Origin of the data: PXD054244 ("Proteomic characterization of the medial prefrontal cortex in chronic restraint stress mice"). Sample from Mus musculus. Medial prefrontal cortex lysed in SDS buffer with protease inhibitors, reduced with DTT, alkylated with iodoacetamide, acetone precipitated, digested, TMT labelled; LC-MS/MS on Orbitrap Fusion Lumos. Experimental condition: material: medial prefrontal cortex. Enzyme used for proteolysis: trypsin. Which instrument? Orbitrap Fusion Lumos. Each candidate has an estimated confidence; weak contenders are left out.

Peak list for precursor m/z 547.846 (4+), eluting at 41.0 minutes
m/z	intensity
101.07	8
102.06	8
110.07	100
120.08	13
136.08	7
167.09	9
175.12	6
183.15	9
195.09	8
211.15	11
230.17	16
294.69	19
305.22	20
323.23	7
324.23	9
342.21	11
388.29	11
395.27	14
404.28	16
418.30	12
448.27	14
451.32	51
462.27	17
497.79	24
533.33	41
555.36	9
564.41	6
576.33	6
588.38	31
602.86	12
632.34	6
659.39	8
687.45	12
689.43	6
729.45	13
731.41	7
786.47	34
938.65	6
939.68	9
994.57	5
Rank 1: [TMTpro]-VEPVGHAPLLALVHK[TMTpro]
How sure: very high
Explained intensity: 75%; Bonds covered: 11 of 14; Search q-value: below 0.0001; Source protein: E3 ubiquitin-protein ligase TRIP12 (Trip12, G5E870); Position in protein: 1240-1254; Observed mass: 2187.355 Da; Stretches of unproven order: P3-V4, P8-L9, A11-L12
Identified fragments:
101.07	8	none
102.06	8	immonium E
110.07	100	immonium H
120.08	13	none
136.08	7	none
167.09	9	internal GH-CO
175.12	6	none
183.15	9	internal PL-CO
195.09	8	internal GH
211.15	11	internal PL
230.17	16	none
294.69	19	y(2) 2+
305.22	20	cleaved tag
323.23	7	none
324.23	9	internal PLL
342.21	11	none
388.29	11	none
395.27	14	internal APLL
404.28	16	b(1)
418.30	12	none
448.27	14	none
451.32	51	y(1)
462.27	17	b(6) 2+
497.79	24	b(7) 2+
533.33	41	b(2)
555.36	9	none
564.41	6	none
576.33	6	none
588.38	31	y(2)
602.86	12	b(9) 2+
632.34	6	none
659.39	8	b(10) 2+
687.45	12	y(3)
689.43	6	none
729.45	13	b(4)
731.41	7	none
786.47	34	b(5)
938.65	6	none
939.68	9	none
994.57	5	b(7)